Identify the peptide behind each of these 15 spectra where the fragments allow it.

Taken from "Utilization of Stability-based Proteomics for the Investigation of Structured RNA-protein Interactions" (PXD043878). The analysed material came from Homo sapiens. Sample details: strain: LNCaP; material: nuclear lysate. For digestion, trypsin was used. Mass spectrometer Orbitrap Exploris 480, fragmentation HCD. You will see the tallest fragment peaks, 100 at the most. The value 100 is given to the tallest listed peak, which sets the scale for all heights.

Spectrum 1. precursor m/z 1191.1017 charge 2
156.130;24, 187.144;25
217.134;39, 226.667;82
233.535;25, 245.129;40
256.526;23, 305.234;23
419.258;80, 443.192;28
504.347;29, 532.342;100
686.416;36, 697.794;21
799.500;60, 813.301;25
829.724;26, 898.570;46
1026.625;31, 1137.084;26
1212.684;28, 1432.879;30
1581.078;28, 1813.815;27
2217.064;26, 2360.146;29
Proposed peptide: (+304.21)-NLPGLVQEGEPFSEEATLF
Est. probability: 90%
Mods: a TMTpro tag on the N-terminus | Precursor mass error: -9.8 ppm | Cleavages seen: 7 of 18 | Source protein: Staphylococcal nuclease domain-containing protein 1 (SND1, Q7KZF4) | Position in protein: 566-584
Interpreted peaks: 532.342: b2, 419.258: b1, 799.500: b5, 898.570: b6, 245.129: int(PF), 217.134: int(PF-CO), 686.416: b4, 1026.625: b7, 504.347: a2, 1212.684: b9

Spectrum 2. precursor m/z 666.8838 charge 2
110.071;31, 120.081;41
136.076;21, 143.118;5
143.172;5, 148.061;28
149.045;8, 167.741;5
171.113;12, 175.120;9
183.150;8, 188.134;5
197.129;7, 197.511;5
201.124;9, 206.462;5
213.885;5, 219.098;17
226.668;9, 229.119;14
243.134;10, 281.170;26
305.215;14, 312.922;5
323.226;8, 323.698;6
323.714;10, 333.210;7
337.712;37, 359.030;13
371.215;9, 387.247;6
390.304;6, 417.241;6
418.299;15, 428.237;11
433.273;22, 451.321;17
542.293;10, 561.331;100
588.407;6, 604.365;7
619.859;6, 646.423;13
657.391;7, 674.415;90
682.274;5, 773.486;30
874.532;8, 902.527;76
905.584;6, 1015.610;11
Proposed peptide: (+304.21)-QQLVELVAE
Est. probability: 99%
Mods: a TMTpro tag on the N-terminus | Precursor mass error: -6.8 ppm | Cleavages seen: 8 of 8 | Source protein: Apoptosis inhibitor 5 (API5, Q9BZZ5) | Position in protein: 211-219
Interpreted peaks: 561.331: b2, 674.415: b3, 902.527: b5, 773.486: b4, 148.061: y1, 433.273: b1, 219.098: y2, 229.119: int(VE), 305.215: tag ion, 646.423: a3, 171.113: int(VA), 1015.610: b6, 243.134: int(EL), 201.124: int(VE-CO), 874.532: a5, 657.391: b3-NH3, 143.118: int(VA-CO)

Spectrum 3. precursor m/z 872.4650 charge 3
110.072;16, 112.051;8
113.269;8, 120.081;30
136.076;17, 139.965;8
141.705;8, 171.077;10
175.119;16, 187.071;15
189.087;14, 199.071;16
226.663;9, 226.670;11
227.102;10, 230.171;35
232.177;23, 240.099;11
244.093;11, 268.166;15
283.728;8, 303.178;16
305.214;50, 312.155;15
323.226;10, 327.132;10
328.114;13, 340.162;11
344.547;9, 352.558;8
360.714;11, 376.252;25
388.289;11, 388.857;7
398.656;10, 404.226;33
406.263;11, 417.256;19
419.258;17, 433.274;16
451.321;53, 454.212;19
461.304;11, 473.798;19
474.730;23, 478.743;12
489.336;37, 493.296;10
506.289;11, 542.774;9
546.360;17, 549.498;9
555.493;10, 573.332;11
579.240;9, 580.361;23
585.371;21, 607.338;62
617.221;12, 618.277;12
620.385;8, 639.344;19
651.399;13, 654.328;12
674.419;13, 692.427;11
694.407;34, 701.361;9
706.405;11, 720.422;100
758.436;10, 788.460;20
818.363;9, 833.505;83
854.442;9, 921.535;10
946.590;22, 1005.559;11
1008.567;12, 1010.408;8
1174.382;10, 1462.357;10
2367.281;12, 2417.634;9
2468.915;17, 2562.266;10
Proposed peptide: (+304.21)-TSNLLLESEQSTSNLNEK(+304.21)
Est. probability: 99%
Mods: a TMTpro tag on the N-terminus and a TMTpro tag on K18 | Precursor mass error: -8.2 ppm | Cleavages seen: 11 of 17 | Source protein: Double-strand-break repair protein rad21 homolog (RAD21, O60216) | Position in protein: 188-205
Interpreted peaks: 720.422: b4, 833.505: b5, 607.338: b3, 451.321: y1, 305.214: tag ion, 694.407: y3, 580.361: y2, 946.590: b6, 1008.567: y6, 692.427: a4, 406.263: b1, 493.296: b2, 921.535: y5

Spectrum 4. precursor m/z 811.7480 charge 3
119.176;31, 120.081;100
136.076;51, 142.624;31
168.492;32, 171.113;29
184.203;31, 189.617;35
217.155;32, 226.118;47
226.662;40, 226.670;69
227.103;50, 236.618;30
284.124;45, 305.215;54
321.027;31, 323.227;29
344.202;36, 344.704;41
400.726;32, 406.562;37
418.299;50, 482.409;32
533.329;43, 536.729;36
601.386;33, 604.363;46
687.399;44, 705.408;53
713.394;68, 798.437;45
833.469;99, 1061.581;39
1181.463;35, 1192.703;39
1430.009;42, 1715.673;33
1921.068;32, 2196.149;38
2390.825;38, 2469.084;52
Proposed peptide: (+304.21)-IDATQVEVNPFGETPEGQVV
Est. probability: 90%
Mods: a TMTpro tag on the N-terminus | Precursor mass error: -7.1 ppm | Cleavages seen: 7 of 19 | Source protein: Succinate--CoA ligase [GDP-forming] subunit beta, mitochondrial (SUCLG2, Q96I99) | Position in protein: 235-254
Interpreted peaks: 120.081: imm. F, 833.469: b5, 305.215: tag ion, 705.408: b4, 418.299: b1, 604.363: b3, 284.124: int(PEG), 687.399: b4-H2O, 533.329: b2, 1061.581: b7, 217.155: y2

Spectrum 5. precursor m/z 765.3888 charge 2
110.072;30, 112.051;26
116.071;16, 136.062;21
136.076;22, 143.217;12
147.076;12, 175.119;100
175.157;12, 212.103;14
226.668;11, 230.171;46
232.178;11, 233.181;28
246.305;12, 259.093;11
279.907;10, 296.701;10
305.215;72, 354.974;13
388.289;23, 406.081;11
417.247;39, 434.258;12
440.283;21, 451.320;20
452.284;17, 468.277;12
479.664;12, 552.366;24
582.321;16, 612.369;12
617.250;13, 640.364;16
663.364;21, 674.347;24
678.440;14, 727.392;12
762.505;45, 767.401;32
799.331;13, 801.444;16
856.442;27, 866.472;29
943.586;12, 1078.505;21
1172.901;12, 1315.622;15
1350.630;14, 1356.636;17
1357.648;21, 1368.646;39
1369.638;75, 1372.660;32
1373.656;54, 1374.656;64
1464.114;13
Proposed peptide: (+304.21)-FTSSEQELER
Est. probability: 99%
Mods: a TMTpro tag on the N-terminus | Precursor mass error: -4.1 ppm | Cleavages seen: 6 of 9 | Source protein: Kinectin (KTN1, Q86UP2) | Position in protein: 1182-1191
Interpreted peaks: 175.119: y1, 305.215: tag ion, 417.247: y3, 856.442: b5, 674.347: y5, 1078.505: y9, 452.284: b1, 640.364: b3, 727.392: b4, 612.369: a3

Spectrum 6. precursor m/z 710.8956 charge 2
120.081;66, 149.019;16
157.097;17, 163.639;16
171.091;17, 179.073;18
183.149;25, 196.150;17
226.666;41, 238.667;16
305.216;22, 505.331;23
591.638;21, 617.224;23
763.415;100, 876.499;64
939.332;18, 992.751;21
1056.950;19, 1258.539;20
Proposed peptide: (+304.21)-SLEELLLDAN
Est. probability: 45%
Interpreted peaks: 763.415: b4, 876.499: b5, 505.331: b2, 305.216: tag ion

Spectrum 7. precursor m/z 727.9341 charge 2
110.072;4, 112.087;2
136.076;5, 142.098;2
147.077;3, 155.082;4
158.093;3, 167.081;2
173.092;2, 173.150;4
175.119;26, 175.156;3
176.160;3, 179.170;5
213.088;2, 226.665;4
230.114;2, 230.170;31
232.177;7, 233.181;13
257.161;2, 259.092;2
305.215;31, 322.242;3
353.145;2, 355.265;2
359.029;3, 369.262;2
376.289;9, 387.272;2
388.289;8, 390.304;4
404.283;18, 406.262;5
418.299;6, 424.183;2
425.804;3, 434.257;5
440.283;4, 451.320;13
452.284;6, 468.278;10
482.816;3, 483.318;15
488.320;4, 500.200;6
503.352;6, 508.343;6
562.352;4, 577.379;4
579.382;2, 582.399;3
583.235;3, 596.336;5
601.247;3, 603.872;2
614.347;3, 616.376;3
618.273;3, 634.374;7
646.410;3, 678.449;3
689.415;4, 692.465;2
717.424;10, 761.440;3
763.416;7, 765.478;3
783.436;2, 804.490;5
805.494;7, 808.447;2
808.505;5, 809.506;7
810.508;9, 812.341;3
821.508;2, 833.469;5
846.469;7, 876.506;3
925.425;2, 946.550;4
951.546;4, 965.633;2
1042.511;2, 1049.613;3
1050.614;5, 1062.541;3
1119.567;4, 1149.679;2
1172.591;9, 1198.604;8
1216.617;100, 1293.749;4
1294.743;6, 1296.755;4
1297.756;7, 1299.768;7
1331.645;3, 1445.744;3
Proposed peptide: (+304.21)-TIDEIQK(+304.21)
Est. probability: 55%
Interpreted peaks: 305.215: tag ion, 451.320: y1, 763.416: b4, 634.374: b3, 804.490: y4-NH3, 406.262: b1, 562.352: y2-NH3, 876.506: b5, 1049.613: y6, 579.382: y2, 692.465: y3, 821.508: y4

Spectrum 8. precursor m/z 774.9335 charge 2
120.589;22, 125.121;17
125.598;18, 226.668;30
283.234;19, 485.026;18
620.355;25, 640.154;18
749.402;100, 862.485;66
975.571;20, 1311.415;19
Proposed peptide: (+304.21)-SVEELLEAELL
Est. probability: 85%
Mods: a TMTpro tag on the N-terminus | Precursor mass error: -6.1 ppm | Cleavages seen: 4 of 10 | Source protein: Kinectin (KTN1, Q86UP2) | Position in protein: 812-822
Interpreted peaks: 749.402: b4, 862.485: b5, 620.355: b3, 975.571: b6

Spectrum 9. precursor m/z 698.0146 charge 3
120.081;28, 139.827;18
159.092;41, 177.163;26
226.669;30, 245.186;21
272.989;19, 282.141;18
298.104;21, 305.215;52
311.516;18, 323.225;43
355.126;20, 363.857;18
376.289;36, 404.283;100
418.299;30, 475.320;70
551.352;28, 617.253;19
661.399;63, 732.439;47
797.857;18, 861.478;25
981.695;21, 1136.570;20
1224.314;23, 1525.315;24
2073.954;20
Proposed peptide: (+304.21)-VAWAEADENEEEAVIL
Est. probability: 90%
Mods: a TMTpro tag on the N-terminus | Precursor mass error: -5.4 ppm | Cleavages seen: 6 of 15 | Source protein: DDRGK domain-containing protein 1 (DDRGK1, Q96HY6) | Position in protein: 83-98
Interpreted peaks: 404.283: b1, 475.320: b2, 661.399: b3, 305.215: tag ion, 732.439: b4, 159.092: imm. W, 376.289: a1, 861.478: b5, 245.186: y2

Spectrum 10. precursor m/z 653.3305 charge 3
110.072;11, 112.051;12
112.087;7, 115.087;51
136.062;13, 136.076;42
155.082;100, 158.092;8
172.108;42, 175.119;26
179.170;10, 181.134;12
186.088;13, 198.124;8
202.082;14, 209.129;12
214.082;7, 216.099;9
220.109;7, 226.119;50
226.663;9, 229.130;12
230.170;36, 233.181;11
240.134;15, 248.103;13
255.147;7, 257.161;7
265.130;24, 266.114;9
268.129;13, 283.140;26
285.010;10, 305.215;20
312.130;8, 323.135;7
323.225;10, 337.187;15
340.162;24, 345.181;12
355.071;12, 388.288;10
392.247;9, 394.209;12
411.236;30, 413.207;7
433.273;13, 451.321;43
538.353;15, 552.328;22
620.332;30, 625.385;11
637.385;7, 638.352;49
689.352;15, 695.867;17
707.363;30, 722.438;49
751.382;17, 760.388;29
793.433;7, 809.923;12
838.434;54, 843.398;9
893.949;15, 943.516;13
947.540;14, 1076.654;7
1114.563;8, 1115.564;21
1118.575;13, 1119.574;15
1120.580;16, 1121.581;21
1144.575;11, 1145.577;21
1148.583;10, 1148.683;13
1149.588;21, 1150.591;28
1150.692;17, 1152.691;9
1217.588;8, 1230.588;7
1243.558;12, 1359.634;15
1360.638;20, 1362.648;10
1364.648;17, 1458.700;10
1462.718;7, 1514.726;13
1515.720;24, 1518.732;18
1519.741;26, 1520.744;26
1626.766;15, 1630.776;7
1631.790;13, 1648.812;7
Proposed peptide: GPQGVEDGDRPQPSSK(+304.21)
Est. probability: 99%
Mods: a TMTpro tag on K16 | Precursor mass error: -6.6 ppm | Cleavages seen: 12 of 15 | Source protein: Corrinoid adenosyltransferase MMAB (MMAB, Q96EY8) | Position in protein: 36-51
Interpreted peaks: 155.082: b2, 838.434: y13++, 638.352: y9++, 722.438: y4, 451.321: y1, 760.388: y11++, 283.140: b3, 340.162: b4, 265.130: b3-H2O, 552.328: y7++, 305.215: tag ion, 695.867: y10++, 751.382: y11-H2O++, 893.949: y14-NH3++, 538.353: y2, 947.540: y6, 809.923: y12++, 625.385: y3, 266.114: b3-NH3, 255.147: a3, 323.135: b4-NH3, 112.087: imm. R-NH3

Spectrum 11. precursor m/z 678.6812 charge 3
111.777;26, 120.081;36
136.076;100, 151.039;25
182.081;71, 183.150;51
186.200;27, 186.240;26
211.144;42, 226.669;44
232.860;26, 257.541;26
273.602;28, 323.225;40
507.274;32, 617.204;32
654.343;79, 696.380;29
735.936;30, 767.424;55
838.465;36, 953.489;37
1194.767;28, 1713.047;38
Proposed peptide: (+304.21)-DSFLADQLDPIYVAY
Est. probability: 85%
Mods: a TMTpro tag on the N-terminus | Precursor mass error: -4.9 ppm | Cleavages seen: 6 of 14 | Source protein: Disco-interacting protein 2 homolog B (DIP2B, Q9P265) | Position in protein: 1560-1574
Interpreted peaks: 136.076: imm. Y, 654.343: b3, 182.081: y1, 767.424: b4, 183.150: int(PI-CO), 211.144: int(PI), 953.489: b6, 120.081: imm. F, 838.465: b5, 507.274: b2

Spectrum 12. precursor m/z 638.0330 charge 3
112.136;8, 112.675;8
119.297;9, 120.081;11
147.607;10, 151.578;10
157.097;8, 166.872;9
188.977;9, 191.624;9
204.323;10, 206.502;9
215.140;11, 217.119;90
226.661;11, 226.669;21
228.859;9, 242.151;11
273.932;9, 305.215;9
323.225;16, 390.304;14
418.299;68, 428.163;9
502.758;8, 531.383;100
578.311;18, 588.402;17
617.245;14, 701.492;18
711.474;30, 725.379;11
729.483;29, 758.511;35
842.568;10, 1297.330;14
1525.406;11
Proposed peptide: (+304.21)-IIPTLEEGLQLPSPT
Est. probability: 85%
Mods: a TMTpro tag on the N-terminus | Precursor mass error: -6.1 ppm | Cleavages seen: 5 of 14 | Source protein: Heterogeneous nuclear ribonucleoprotein K (HNRNPK, P61978) | Position in protein: 104-118
Interpreted peaks: 531.383: b2, 217.119: y2, 418.299: b1, 711.474: b4-H2O, 729.483: b4, 701.492: a4, 390.304: a1, 215.140: int(TL), 242.151: int(LQ), 842.568: b5, 305.215: tag ion

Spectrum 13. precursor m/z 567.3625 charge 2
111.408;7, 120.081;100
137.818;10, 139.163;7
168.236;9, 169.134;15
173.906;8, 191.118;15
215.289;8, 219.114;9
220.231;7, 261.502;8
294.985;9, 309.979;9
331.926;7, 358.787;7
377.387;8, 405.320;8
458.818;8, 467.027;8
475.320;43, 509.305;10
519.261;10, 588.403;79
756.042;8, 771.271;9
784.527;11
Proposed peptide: unidentified

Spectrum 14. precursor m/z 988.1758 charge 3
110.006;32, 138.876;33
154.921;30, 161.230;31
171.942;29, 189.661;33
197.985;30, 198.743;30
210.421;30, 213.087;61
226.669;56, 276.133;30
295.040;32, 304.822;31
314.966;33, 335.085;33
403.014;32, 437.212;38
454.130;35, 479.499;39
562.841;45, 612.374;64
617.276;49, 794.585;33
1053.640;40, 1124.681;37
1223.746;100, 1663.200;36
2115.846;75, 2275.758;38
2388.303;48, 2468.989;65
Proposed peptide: (+304.21)-K(+304.21)MGQAVPAPTGAPPGGQPDYSAAW
Est. probability: 60%
Interpreted peaks: 1223.746: b6, 612.374: b6++, 562.841: b5++, 1053.640: b4, 437.212: int(PPGGQ), 1124.681: b5, 276.133: y2

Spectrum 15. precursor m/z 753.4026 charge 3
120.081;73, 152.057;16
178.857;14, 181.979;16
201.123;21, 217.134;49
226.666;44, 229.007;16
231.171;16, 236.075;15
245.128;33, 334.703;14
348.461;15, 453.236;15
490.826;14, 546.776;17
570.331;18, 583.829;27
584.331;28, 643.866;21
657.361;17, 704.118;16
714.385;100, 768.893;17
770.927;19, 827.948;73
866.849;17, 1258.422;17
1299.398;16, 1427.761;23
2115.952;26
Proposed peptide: (+304.21)-LTRPGSSYFNLNPFEVL
Est. probability: 90%
Mods: a TMTpro tag on the N-terminus | Precursor mass error: -9.2 ppm | Cleavages seen: 6 of 16 | Source protein: DnaJ homolog subfamily C member 8 (DNAJC8, O75937) | Position in protein: 46-62
Interpreted peaks: 714.385: b10++, 120.081: imm. F, 827.948: b12++, 217.134: int(PF-CO), 245.128: int(PF), 584.331: b8++ 13C, 583.829: b8++, 1427.761: b10, 770.927: b11++, 657.361: b9++, 231.171: y2